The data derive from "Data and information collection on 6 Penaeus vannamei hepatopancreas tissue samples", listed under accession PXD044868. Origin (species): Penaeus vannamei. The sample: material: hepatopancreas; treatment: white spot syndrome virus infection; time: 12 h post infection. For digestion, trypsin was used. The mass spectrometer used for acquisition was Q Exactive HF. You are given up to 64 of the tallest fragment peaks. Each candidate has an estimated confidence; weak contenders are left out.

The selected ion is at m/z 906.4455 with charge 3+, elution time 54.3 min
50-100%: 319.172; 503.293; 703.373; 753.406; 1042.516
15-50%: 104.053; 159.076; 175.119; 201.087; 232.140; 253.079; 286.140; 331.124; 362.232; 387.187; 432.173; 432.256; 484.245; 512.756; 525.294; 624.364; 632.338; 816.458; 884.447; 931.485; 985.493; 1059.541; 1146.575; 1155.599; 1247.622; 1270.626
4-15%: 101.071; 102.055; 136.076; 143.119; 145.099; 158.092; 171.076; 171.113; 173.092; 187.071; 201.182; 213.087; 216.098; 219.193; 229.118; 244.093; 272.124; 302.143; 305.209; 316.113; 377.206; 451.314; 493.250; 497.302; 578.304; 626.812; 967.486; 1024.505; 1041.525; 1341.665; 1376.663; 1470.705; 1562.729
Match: (itraq8)-GYVEMTGIDAETSQDIAEAISGR
How sure: 99%
Modified residues: an iTRAQ 8-plex tag on the N-terminus; From protein: Putative oxidoreductase GLYR1-like protein (C7M84_019180, A0A423SFH2); Location: 298-320; Species: Penaeus vannamei; Precursor neutral mass: 2716.315 Da; Stretches of unproven order: none
Peaks accounted for:
319.172 y3
753.406 b4
703.373 y7
1042.516 b7
503.293 y5
931.485 y9
884.447 b5
624.364 b3
816.458 y8
1146.575 y11
525.294 b2
632.338 y6
1247.622 y12
432.256 y4
985.493 b6
1155.599 b8
1059.541 y10
1270.626 b9
232.140 y2
175.119 y1
387.187 internal TGID
286.140 internal GID
201.087 internal AE
159.076 internal TG
432.173 internal TSQD
104.053 immonium M
362.232 b1
331.124 internal SQD
187.071 internal DA
1341.665 b10
1376.663 y13
1024.505 b7-H2O
1470.705 b11
316.113 internal DAE
229.118 internal VE
244.093 internal QD
302.143 y3-NH3
497.302 a2
967.486 b6-H2O
143.119 internal GI-CO
171.113 internal GI
216.098 internal SQ
102.055 immonium E
136.076 immonium Y
173.092 internal AE-CO
158.092 y1-NH3
1562.729 y15
1041.525 y10-H2O
101.071 immonium Q
272.124 internal AEA